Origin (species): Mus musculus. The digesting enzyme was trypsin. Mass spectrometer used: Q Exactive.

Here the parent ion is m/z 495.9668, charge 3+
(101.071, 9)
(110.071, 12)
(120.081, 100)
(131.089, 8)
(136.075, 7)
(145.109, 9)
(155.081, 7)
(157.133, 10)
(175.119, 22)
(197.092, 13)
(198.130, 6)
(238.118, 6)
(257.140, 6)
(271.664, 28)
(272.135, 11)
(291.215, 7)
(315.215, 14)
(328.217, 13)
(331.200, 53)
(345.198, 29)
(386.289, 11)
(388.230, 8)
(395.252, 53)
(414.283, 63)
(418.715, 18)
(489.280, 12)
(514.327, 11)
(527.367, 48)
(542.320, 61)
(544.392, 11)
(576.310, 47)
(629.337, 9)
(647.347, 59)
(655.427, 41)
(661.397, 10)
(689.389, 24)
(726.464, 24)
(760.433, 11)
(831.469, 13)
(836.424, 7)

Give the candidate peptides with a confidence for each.
(itraq4)-VAVLQALASTVNR
Reliability: confident

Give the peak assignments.
414.283 [b3], 647.347 [y6], 527.367 [b4], 576.310 [y5], 655.427 [b5], 726.464 [b6], 175.119 [y1], 315.215 [b2], 831.469 [y8], 489.280 [y4], 760.433 [y7], 272.135 [y2-17], 386.289 [a3], 629.337 [y6-18], 145.109 [cleaved tag], 101.071 [imm. Q], 388.230 [y3]

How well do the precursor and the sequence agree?
Theoretical m/z = 495.9672, thus error = -0.7 ppm.

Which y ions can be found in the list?
y1, y3, y4, y5, y6, y7 and y8.

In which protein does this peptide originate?
Small ribosomal subunit protein mS39 (Ptcd3, Q14C51), residues 69 to 81.